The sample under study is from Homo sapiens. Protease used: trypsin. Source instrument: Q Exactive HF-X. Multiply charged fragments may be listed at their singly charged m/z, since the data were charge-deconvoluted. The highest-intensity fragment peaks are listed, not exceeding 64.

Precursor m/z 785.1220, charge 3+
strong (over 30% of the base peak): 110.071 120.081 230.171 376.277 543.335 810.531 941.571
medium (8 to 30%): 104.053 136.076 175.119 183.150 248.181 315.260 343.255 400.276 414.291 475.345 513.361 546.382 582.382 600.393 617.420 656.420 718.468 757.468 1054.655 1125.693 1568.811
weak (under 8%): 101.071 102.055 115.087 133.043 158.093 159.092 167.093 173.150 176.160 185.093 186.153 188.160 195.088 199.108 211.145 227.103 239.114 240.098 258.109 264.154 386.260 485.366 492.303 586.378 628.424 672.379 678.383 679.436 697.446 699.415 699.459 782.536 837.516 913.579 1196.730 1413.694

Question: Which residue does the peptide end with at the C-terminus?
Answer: The residue is lysine (K).

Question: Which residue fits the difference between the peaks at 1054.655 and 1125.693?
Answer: Here the gap is 71.038, a match for alanine (A) with its residue mass of 71.037.

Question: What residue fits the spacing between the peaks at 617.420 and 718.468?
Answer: gap=101.048; residue=threonine (T); residue mass=101.048

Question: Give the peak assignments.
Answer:
* 376.277 = y1 +K[TMT6plex]
* 475.345 = y2 +V
* 546.382 = y3 +A
* 617.420 = y4 +A
* 718.468 = y5 +T
* 343.255 = b1 +[TMT6plex]-L
* 400.276 = b2 +G
* 513.361 = b3 +I
* 600.393 = b4 +S
* 697.446 = b5 +P
* 810.531 = b6 +L
* 941.571 = b7 +M
* 1054.655 = b8 +L
* 1125.693 = b9 +A
* 1196.730 = b10 +A
* 837.516 = y6-H2O
* 582.382 = b4-H2O
* 679.436 = b5-H2O
* 315.260 = a1
* 485.366 = a3
* 782.536 = a6
* 913.579 = a7
* 167.093 = int. GH-CO
* 183.150 = int. PL-CO
* 185.093 = int. SP
* 195.088 = int. GH
* 211.145 = int. PL
* 239.114 = int. HT
* 104.053 = immonium M
* 110.071 = immonium H
* 230.171 = whole tag

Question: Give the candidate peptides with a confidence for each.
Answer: [TMT6plex]-LGISPLMLAAMNGHTAAVK[TMT6plex]
Est. probability: 99%

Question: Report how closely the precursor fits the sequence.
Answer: A theoretical m/z of 785.1215 puts the error at +0.6 ppm.

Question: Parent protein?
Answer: Ankyrin repeat domain-containing protein 17 (ANKRD17, O75179), residues 1217 to 1235.

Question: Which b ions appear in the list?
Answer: b1, b2, b3, b4, b5, b6, b7, b8, b9 and b10.